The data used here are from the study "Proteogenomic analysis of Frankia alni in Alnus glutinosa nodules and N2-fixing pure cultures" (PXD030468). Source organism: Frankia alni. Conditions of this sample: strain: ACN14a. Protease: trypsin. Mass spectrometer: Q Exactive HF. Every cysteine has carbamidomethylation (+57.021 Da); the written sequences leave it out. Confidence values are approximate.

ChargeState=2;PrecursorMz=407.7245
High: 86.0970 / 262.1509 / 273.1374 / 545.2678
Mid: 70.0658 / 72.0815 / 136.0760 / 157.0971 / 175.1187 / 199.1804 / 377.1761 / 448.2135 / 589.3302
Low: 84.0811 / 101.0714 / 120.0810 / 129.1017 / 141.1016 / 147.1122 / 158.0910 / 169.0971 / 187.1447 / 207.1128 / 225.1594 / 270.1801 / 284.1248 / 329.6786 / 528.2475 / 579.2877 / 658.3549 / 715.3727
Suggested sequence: VGLPADSR [very high, 99%]
Mods: none; Formula: C34H59N11O12; Monoisotopic mass: 813.4345 Da; Precursor error: -0.0 ppm; Matched intensity: 86%; Source protein: Ketol-acid reductoisomerase (NADP(+)) (ilvC, Q0RDI8); Taxon: Frankia alni; Precursor neutral mass: 813.434 Da
Assigned peaks:
* 175.1187 = y_1
* 262.1509 = y_2
* 377.1761 = y_3
* 448.2135 = y_4
* 545.2678 = y_5
* 273.1374 = y_5²⁺
* 658.3549 = y_6
* 329.6786 = y_6²⁺
* 715.3727 = y_7
* 157.0971 = b_2
* 270.1801 = b_3
* 158.0910 = y_1-NH3
* 129.1017 = a_2
* 141.1016 = internal PA-CO
* 169.0971 = internal PA
* 284.1248 = internal PAD
* 70.0658 = imm(P)
* 72.0815 = imm(V)
* 86.0970 = imm(L/I)